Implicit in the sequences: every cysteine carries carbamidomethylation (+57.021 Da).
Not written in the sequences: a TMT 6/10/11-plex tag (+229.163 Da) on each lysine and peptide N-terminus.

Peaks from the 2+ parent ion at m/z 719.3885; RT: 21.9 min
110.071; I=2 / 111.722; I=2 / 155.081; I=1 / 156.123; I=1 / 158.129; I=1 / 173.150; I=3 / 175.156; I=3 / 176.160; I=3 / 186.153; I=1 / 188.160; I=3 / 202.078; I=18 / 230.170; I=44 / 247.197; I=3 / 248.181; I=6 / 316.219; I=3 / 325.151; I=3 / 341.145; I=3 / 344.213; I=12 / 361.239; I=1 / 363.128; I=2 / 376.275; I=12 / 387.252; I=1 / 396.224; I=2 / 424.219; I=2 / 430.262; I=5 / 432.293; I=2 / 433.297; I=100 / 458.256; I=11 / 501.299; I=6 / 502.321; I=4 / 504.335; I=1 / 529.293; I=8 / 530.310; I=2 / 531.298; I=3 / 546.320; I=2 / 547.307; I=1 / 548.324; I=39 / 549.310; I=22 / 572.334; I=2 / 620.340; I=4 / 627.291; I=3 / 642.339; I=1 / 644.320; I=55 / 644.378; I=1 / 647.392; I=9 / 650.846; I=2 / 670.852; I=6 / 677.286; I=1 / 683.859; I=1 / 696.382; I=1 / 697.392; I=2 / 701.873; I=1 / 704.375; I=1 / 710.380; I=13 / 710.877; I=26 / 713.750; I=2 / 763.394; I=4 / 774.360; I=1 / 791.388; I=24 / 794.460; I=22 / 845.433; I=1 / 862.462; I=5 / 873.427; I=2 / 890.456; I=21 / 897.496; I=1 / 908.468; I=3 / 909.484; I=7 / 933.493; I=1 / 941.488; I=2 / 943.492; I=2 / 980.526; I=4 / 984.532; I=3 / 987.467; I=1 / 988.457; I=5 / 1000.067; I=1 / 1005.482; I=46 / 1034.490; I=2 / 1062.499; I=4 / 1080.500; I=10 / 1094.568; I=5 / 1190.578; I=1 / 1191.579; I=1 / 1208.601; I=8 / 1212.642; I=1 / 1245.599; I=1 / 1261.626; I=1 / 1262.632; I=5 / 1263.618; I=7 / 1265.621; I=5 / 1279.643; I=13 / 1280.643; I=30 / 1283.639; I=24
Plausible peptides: {"NNADFVN[+0.9840]GK": "99%"}
Formula: C57[13C]8H102N14[15N]2O20 | Calculated mass: 1436.7665 Da | Matched intensity: 67% | Bonds covered: 8 of 8 | Residues the ladder does not order: none
Peaks accounted for:
| m/z | ion |
|---|---|
| 230.170 | whole tag |
| 316.219 | a1 |
| 344.213 | b1 |
| 376.275 | y1 |
| 430.262 | a2 |
| 433.297 | y2 |
| 458.256 | b2 |
| 501.299 | a3 |
| 529.293 | b3 |
| 530.310 | y3-H2O |
| 531.298 | y3-NH3 |
| 548.324 | y3 |
| 627.291 | b4-NH3 |
| 644.320 | b4 |
| 647.392 | y4 |
| 710.380 | p-H2O(2+) |
| 710.877 | p-NH3(2+) |
| 763.394 | a5 |
| 774.360 | b5-NH3 |
| 791.388 | b5 |
| 794.460 | y5 |
| 862.462 | a6 |
| 873.427 | b6-NH3 |
| 890.456 | b6 |
| 909.484 | y6 |
| 980.526 | y7 |
| 987.467 | b7-H2O |
| 988.457 | b7-NH3 |
| 1005.482 | b7 |
| 1062.499 | b8 |
| 1094.568 | y8 |

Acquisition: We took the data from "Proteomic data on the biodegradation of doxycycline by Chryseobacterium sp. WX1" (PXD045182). The biological source of the sample is Chryseobacterium sp. P567. The sample: strain: WX1; material: cells; time: 24 h; medium: doxycycline degradation medium. Proteins were digested with trypsin. MS2 spectra: HCD, acquired on Orbitrap Exploris 480.